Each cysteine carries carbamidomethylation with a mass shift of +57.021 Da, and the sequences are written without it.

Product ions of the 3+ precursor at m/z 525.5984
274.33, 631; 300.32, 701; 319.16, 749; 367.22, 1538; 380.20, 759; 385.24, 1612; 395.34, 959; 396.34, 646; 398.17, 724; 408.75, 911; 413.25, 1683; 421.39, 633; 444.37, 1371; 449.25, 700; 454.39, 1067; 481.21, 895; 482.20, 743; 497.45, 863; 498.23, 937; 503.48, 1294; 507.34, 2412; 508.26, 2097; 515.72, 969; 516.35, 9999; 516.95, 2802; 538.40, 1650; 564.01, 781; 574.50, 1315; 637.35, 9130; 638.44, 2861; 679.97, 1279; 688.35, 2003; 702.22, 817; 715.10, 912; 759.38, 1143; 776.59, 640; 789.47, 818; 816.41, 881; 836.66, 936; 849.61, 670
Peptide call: ATEFPAAAGGQGAAEVK
Chance of being right: 0.99
Modified residues: none
Formula: C68H107N19O24
Mass error: -0.2 ppm
Matched intensity: 28%
Bond coverage: 4 of 16
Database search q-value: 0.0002
Observed mass: 1573.773 Da
Explained peaks: 444.37: y(10)^2, 564.01: y(13)^2, 637.35: y(14)^2, 449.25: b(4), 688.35: b(7), 715.10: b(16)^2, 408.75: y(9)^2 or b(9)^2, 759.38: y(8) or b(8), 816.41: y(9) or b(9)

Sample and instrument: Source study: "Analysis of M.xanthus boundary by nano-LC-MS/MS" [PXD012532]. The sample analysed here came from Myxococcus xanthus DK 1622. Experimental condition: strain: DK1622; material: colony cells from interaction zone; medium: CTT agar (1.5%); pairing: wild type with wild type (non-boundary); genotype: wild type. Digestion protease: trypsin. Spectra were acquired by CID fragmentation; the instrument was LTQ Orbitrap Velos. MS2 resolution: low (0.5 m/z tolerance).